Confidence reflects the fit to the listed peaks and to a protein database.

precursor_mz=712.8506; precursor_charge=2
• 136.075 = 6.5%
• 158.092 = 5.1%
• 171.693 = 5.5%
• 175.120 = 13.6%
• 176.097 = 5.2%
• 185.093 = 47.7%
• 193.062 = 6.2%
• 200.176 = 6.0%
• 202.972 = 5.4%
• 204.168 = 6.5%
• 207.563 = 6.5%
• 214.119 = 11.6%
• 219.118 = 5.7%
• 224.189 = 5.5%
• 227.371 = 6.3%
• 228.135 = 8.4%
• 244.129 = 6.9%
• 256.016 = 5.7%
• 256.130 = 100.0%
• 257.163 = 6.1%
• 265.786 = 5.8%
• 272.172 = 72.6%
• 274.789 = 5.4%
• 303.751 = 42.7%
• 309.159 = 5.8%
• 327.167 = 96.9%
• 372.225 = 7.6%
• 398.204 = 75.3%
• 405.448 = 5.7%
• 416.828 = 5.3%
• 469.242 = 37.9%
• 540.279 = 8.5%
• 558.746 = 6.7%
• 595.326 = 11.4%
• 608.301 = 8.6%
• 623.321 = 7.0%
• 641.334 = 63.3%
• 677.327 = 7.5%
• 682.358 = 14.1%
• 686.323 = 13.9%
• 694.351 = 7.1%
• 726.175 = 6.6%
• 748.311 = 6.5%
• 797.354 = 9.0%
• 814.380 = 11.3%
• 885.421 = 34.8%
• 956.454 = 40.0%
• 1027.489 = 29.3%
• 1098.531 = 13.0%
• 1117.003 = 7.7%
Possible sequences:
1) (ac)-AAAAAAAAQGGGGGEPR [99%]
Mods: acetylation on the N-terminus | Error: +4.4 ppm | Explained intensity: 68% | Bonds covered: 10 of 16 | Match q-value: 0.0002 | Protein match: Mitogen-activated protein kinase (MAPK3, F7C0M6)
What each peak is:
mz,ion
256.130,b3
327.167,b4
398.204,b5
272.172,y2
185.093,b2
956.454,y11
469.242,b6
885.421,y10
1027.489,y12
686.323,y8
175.120,y1
1098.531,y13
214.119,internal AAA
814.380,y9
797.354,y9-NH3
540.279,b7
228.135,a3
309.159,b4-H2O
158.092,y1-NH3

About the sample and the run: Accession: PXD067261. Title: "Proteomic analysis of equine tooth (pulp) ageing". Organism: Equus caballus. Sample conditions: material: dental pulp of cheek tooth; extract: guanidine hydrochloride extract. Proteins were subjected to digestion with trypsin. Recorded on Q Exactive HF.